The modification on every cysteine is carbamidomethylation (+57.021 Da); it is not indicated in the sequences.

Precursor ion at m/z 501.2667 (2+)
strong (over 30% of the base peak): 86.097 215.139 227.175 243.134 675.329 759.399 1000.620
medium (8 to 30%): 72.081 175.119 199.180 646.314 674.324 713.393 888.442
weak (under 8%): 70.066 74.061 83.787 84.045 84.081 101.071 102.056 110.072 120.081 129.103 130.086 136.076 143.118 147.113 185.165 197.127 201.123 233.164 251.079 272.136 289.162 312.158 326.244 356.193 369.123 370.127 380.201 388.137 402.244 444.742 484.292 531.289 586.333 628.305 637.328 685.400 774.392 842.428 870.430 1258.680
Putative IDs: {"IEIS[Formyl]ELNR": "90%"}
Mods: formylation on S4; Molecular formula: C42H72N12O16; Calculated monoisotopic mass: 1000.5189 Da; Precursor error: -0.1 ppm; Bonds covered: 7 of 7; Observed mass: 1000.519 Da; Order not shown by the fragments: none
Annotated peaks:
175.119  y1+
289.162  y2+
402.244  y3+
531.289  y4+
646.314  y5+
759.399  y6+
380.201  y6++
888.442  y7+
243.134  b2+
272.136  y2-NH3+
628.305  y5-H2O+
870.430  y7-H2O+
215.139  a2+
84.045  immonium E-H2O
86.097  immonium L/I
102.056  immonium E

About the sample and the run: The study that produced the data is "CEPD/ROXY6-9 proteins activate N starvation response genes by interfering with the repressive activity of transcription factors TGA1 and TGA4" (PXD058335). Sample source (organism): Arabidopsis thaliana. Digestion enzyme: trypsin. Measurements were performed with Q Exactive HF as the instrument. The software merged each recognised isotope cluster into one peak at charge 1.